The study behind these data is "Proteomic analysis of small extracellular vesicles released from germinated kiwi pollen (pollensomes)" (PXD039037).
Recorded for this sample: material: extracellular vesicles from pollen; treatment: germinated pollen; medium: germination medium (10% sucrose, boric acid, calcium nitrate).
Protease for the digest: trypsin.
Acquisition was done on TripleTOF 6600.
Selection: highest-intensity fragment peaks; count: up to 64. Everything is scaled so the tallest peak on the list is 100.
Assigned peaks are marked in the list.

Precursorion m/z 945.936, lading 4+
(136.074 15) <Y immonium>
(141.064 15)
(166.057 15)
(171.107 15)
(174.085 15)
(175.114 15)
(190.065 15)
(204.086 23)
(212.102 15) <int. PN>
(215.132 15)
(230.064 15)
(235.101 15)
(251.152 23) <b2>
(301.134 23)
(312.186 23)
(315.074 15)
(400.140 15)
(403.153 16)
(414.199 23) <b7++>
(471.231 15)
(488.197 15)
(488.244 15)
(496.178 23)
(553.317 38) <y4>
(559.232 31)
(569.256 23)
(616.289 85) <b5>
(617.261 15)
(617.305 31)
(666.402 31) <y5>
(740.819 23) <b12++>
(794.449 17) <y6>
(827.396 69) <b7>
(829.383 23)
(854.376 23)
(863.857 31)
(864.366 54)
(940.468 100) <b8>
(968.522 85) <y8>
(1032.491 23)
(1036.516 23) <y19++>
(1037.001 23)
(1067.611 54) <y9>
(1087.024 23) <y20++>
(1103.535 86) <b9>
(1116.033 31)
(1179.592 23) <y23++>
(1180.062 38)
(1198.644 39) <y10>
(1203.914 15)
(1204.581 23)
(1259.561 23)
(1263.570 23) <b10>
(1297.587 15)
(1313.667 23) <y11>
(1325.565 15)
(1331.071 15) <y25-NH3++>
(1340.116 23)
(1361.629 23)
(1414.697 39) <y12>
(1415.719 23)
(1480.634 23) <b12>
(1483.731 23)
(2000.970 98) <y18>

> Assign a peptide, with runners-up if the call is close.
IHYMAPNIYC(cam)C(cam)GAGTAADTEAVTDMVSSQLQLHR
Probability correct: 99%

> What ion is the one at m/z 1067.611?
Identity of m/z 1067.611: y9 - the last 9 residues (VSSQLQLHR), charge 1+.

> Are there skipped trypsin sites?
No, none.

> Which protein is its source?
Proteasome subunit beta (CEY00_Acc08211, A0A2R6REB9), residues 73 to 106; it is shared, with other genes numbering 1.